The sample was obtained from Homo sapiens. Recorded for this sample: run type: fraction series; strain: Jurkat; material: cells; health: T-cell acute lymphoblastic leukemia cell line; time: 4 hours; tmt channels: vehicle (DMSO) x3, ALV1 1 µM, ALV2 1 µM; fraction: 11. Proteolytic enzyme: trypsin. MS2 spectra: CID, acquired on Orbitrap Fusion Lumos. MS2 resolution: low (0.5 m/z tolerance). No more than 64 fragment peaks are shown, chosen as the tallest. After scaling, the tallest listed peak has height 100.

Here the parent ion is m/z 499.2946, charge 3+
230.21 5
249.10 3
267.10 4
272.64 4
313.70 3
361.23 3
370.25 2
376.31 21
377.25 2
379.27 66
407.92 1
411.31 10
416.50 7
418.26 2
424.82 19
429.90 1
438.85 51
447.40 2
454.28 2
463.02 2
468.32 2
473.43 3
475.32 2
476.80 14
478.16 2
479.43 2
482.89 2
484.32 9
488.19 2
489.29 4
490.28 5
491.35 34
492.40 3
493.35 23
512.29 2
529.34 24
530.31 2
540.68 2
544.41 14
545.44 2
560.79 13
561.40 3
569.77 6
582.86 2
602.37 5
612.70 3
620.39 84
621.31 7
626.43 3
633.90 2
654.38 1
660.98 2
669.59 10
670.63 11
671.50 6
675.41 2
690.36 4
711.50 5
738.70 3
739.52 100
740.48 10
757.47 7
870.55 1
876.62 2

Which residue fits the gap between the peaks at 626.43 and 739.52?
The step is 113.09; leucine or isoleucine (L/I) has residue mass 113.08 and matches it.

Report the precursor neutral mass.
It comes to 1494.862 Da, via (m/z − 1.00728) × 3.

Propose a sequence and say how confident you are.
[+229.1629]-WLPLHEDK[+229.1629], probability 0.99

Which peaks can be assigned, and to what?
376.31,y1
491.35,y2
620.39,y3
757.47,y4
379.27,y4²⁺
870.55,y5
484.32,y6²⁺
529.34,b2
626.43,b3
739.52,b4
876.62,b5
438.85,b5²⁺
560.79,b7²⁺
473.43,y2-H2O
602.37,y3-H2O
493.35,p-H2O³⁺
377.25,y1 13C
492.40,y2 13C
530.31,b2 13C
621.31,y3 13C
740.48,b4 13C

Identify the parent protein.
Importin-5 (IPO5, O00410), residues 999 to 1006; it is shared, with other genes numbering 1.